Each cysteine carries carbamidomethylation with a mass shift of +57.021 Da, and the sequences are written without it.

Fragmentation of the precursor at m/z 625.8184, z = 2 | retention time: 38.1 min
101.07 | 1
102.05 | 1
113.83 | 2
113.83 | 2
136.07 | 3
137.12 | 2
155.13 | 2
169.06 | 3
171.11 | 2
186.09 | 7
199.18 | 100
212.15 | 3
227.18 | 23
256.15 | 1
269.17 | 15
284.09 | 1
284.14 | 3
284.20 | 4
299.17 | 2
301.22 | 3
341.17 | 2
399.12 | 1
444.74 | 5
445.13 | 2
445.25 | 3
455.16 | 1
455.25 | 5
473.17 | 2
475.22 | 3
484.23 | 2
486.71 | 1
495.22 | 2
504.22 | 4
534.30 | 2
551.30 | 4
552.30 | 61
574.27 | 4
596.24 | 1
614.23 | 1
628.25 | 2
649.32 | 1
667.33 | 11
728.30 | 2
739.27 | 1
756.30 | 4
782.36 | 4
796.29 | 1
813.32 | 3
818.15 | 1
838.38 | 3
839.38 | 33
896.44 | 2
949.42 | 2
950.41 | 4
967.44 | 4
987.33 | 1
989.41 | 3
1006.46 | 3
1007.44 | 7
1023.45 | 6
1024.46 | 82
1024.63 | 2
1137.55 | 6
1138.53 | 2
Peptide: LIGQGDDPWGGK[Label:13C(6)15N(2)] (confidence 0.99)
PTMs: a heavy SILAC label on K12
Chemical formula: C49[13C]6H83N13[15N]2O18
Precursor error: +3.2 ppm
Explained intensity: 83%
Backbone bonds with an ion: 11 of 11
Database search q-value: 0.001
Protein: Protein YceI (yceI, P0A8X3)
Protein positions: 140-151
Organism: Escherichia coli
Neutral mass: 1249.622 Da
Fragment assignments: y1 = 155.13, y2 = 212.15, y3 = 269.17, y4 = 455.25, y5 = 552.30, y6 = 667.33, y7 = 782.36, y8 = 839.38, y9 = 967.44, y9(2+) = 484.23, y10 = 1024.46, y11 = 1137.55, b2 = 227.18, b3 = 284.20, y1-18 = 137.12, y6-18 = 649.32, y9-17 = 950.41, y9-18(2+) = 475.22, y10-18 = 1006.46, y10-17 = 1007.44, y10-17(2+) = 504.22, a2 = 199.18, int. IG = 171.11, int. GQ = 186.09, int. PW-28 = 256.15, int. PW = 284.14, int. IGQ = 299.17, int. PWG = 341.17, imm. Q = 101.07

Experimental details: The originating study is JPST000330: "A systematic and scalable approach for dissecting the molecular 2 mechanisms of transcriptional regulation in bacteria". Species sampled: Escherichia coli. The digest was prepared with trypsin. MS2 spectra: HCD, acquired on LTQ Orbitrap Elite.